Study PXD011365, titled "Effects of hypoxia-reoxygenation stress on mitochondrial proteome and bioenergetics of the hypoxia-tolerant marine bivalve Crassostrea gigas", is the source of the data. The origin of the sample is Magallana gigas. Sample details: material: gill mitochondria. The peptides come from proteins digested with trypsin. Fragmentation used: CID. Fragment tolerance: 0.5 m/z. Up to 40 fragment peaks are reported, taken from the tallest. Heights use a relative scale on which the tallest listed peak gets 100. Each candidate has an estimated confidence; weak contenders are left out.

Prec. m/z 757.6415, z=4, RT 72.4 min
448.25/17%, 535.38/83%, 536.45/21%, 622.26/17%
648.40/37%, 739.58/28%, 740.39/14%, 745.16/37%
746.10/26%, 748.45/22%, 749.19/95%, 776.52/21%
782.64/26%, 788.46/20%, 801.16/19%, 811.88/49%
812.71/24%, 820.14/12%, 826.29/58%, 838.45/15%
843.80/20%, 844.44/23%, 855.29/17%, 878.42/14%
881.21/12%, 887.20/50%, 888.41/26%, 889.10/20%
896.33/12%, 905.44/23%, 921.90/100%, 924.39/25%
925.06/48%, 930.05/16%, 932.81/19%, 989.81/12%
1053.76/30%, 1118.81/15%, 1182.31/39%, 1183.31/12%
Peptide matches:
#1 QQLEEEIQALNREKGDIQEQLSSVSR (prob. 0.90)
Modifications: none | Calculated mass: 3026.5269 Da | Mass error: +3.3 ppm | Bond coverage: 8 of 25 | Neutral mass: 3026.537 Da | Residues whose order the peaks leave open: Q1-L3, E6-R12, E13-Q18, S23-R26
Explained peaks: 448.25 = y4 | 535.38 = y5 | 648.40 = y6 | 776.52 = y7 | 905.44 = y8 | 788.46 = y14²⁺ | 801.16 = y21³⁺ | 887.20 = y23³⁺ | 782.64 = b13-H2O²⁺ | 536.45 = y5+i